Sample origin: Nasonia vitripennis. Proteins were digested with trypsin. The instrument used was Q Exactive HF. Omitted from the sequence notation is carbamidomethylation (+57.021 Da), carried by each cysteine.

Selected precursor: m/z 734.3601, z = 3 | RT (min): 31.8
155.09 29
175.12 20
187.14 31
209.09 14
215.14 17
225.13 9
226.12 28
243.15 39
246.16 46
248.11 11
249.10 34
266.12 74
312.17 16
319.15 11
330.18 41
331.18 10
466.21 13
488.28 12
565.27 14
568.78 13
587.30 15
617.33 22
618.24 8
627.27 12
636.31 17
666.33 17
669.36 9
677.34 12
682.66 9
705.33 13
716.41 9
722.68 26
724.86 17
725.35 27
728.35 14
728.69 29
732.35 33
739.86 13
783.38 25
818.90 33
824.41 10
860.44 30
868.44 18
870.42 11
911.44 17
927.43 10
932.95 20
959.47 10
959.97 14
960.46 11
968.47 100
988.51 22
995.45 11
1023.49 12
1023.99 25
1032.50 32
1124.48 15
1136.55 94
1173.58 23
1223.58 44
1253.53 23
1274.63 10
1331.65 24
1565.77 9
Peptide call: HQAEVASFGTGQQKDELEAR
Est. probability: 0.99
Competing matches: nothing close
Modified residues: none | Share of listed intensity explained: 58% | Bond coverage: 17 of 19 | Measured neutral mass: 2200.058 Da | Stretches of unproven order: G11-Q12, L17-E18
Labelled peaks:
155.09 29 n/a
175.12 20 y1
187.14 31 n/a
209.09 14 n/a
215.14 17 n/a
225.13 9 n/a
226.12 28 n/a
243.15 39 n/a
246.16 46 y2
248.11 11 b2-H2O
249.10 34 b2-NH3
266.12 74 b2
312.17 16 n/a
319.15 11 b3-H2O
330.18 41 n/a
331.18 10 n/a
466.21 13 b4
488.28 12 y4
565.27 14 b5
568.78 13 n/a
587.30 15 y10²⁺
617.33 22 y5
618.24 8 n/a
627.27 12 n/a
636.31 17 b6
666.33 17 y12²⁺
669.36 9 n/a
677.34 12 n/a
682.66 9 n/a
705.33 13 b7-H2O
716.41 9 n/a
722.68 26 n/a
724.86 17 n/a
725.35 27 n/a
728.35 14 precursor-H2O³⁺
728.69 29 precursor-NH3³⁺
732.35 33 y6
739.86 13 y13²⁺
783.38 25 y14²⁺
818.90 33 y15²⁺
824.41 10 n/a
860.44 30 y7
868.44 18 y16²⁺
870.42 11 b8
911.44 17 n/a
927.43 10 b9
932.95 20 y17²⁺
959.47 10 y18-H2O²⁺
959.97 14 y18-NH3²⁺
960.46 11 n/a
968.47 100 y18²⁺
988.51 22 y8
995.45 11 n/a
1023.49 12 y19-H2O²⁺
1023.99 25 y19-NH3²⁺
1032.50 32 y19²⁺
1124.48 15 n/a
1136.55 94 n/a
1173.58 23 y10
1223.58 44 n/a
1253.53 23 n/a
1274.63 10 y11
1331.65 24 y12
1565.77 9 y14
Probably co-isolated: NKSPQSFAALCSR (2+), giving b2 243.15, b3 330.18, y6 677.34, y7 824.41, y8 911.44, y10 1136.55, y11 1223.58